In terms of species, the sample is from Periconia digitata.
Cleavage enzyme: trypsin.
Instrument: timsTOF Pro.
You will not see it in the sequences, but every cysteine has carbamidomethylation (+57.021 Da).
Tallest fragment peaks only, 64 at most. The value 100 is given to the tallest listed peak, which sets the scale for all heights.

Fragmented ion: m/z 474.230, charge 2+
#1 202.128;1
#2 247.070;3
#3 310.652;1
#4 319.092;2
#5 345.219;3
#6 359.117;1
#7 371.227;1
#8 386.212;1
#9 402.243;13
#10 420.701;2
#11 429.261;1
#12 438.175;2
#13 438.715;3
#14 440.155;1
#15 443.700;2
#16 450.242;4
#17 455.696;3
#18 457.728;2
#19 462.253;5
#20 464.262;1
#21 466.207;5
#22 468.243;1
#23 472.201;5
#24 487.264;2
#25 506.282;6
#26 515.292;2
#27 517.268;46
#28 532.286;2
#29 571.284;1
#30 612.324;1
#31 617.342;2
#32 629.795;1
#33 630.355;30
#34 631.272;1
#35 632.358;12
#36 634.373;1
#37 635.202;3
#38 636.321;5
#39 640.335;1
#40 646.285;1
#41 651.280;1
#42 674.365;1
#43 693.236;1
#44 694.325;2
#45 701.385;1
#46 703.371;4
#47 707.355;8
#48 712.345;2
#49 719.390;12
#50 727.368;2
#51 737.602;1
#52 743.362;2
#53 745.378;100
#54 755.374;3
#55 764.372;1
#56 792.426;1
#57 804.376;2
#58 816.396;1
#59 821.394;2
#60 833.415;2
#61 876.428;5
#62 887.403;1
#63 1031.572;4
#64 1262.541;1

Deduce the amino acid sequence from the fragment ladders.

Precursor (2+) at m/z 474.230: neutral mass 946.445 Da.

y series, read from the C-terminus, starting from water plus a proton (19.018):
y? 345.219: +326.201 = an unresolved gap
y? 402.243: +57.024 = G
y? 517.268: +115.025 = D
y? 630.355: +113.087 = L/I
y? 745.378: +115.023 = D
y? 876.428: +131.050 = M
Delta (MH+ - last y): 71.02 = A

Result: AMDLDG<326.201>, incomplete where a mass is shown. L is written for L/I.

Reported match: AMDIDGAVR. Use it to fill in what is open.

326.201 Da is AVR, whose residues add up to 326.207.
Whole peptide: calculated 946.454 Da, measured 946.445.

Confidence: 99%
Ion assignments:
745.378,y7
517.268,y5
630.355,y6
402.243,y4
876.428,y8
345.219,y3
438.715,y8^2
727.368,y7-H2O